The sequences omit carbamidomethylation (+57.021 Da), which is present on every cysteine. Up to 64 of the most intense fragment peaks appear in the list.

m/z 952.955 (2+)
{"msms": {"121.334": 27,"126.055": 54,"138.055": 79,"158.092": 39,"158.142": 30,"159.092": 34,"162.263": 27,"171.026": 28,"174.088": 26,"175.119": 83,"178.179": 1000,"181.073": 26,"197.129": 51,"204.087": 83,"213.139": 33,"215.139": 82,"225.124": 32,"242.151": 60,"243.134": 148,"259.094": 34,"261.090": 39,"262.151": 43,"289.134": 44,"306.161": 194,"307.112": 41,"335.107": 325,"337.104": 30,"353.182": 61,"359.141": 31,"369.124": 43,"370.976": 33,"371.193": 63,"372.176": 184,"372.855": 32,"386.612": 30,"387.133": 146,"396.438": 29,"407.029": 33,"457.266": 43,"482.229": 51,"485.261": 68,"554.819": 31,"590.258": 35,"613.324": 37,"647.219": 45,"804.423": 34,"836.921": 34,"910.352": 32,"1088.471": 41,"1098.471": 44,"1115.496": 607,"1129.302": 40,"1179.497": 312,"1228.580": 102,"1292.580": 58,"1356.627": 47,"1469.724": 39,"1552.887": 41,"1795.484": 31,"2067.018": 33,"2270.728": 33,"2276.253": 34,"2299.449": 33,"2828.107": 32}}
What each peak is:
mz,ion
175.119,y1
262.151,y2
1179.497,y10
1292.580,y11
243.134,b2
372.176,b3
485.261,b4
613.324,b5
158.092,y1-17
1115.496,y10-64
1228.580,y11-64
1469.724,y13-64
225.124,b2-18
215.139,a2
457.266,a4
353.182,internal ELQ-18
371.193,internal ELQ
Leading candidate: LEELQLPQEAM[Oxidation]ESESR (prob. 90%)
Modified residues: oxidation on M11 | Formula: C78H129N21O32S | Explained intensity: 38% | Protein: Brevican core protein (Bcan, Q61361) | Species: Mus musculus | Neutral mass: 1903.895 Da | Residues the ladder does not order: L1-E2, P7-E14

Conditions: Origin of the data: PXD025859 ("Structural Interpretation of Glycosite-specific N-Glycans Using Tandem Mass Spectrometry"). Sample conditions: organism: Mus musculus; material: brain; treatment: fucosidase. For digestion, trypsin was used. Note that the data were acquired on Orbitrap Fusion Lumos with HCD fragmentation.